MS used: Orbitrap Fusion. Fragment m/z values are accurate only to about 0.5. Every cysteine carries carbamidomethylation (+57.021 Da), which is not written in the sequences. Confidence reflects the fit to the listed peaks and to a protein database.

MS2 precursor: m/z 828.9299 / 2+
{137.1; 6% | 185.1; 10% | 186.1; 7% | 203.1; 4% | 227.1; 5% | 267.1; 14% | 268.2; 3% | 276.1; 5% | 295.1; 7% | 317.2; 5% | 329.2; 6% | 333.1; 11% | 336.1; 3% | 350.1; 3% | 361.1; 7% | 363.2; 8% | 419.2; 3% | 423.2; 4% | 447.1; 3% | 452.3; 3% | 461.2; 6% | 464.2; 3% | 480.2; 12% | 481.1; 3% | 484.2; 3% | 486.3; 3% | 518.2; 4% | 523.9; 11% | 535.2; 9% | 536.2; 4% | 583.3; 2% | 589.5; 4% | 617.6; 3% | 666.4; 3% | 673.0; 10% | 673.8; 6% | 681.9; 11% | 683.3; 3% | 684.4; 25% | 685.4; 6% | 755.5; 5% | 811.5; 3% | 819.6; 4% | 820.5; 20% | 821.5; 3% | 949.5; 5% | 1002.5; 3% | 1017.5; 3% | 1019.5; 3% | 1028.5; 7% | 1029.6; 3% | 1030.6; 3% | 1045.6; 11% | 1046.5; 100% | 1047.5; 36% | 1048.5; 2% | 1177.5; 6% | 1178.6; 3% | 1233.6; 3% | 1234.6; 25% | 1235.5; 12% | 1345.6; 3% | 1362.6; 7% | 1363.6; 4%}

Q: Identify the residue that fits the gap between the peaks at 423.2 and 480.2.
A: The difference is 57.0, which corresponds to glycine (G), residue mass 57.0.

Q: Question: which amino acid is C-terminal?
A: Residue: arginine (R).

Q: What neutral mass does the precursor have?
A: The neutral mass is 1655.845 Da, from (m/z − 1.00728) × 2.

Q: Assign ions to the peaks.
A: y1 185.1 | y4 486.3 | y6 684.4 | y7 820.5 | y8 949.5 | y9 1046.5 | y9²⁺ 523.9 | y10 1177.5 | y11 1234.6 | y12 1362.6 | y12²⁺ 681.9 | y13²⁺ 755.5 | b2 295.1 | b3 423.2 | b4 480.2 | y6-H2O 666.4 | y9-H2O 1028.5 | y12-H2O²⁺ 673.0 | a4 452.3 | a5 583.3 | a2 or y2-NH3 267.1 | b4+i 481.1 | y6+i 685.4 | y7+i 821.5 | y9+i 1047.5 | y10+i 1178.6 | y11+i 1235.5 | y12+i 1363.6

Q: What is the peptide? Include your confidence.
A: FFQGMPEK(+8)PTTTVR(+10)
Est. probability: 99%

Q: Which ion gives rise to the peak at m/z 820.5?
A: The peak at m/z 820.5 comes from y7, that is, the last 7 residues (KPTTTVR), charge 1+.

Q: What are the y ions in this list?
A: y1, y4, y6, y7, y8, y9, y10, y11, y12 and y13.

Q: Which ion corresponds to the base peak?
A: The peak at m/z 1046.5 is y9: the last 9 residues (PEKPTTTVR), charge 1+.

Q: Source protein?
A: DNA mismatch repair protein Msh2 (MSH2, P43246), residues 22 to 35.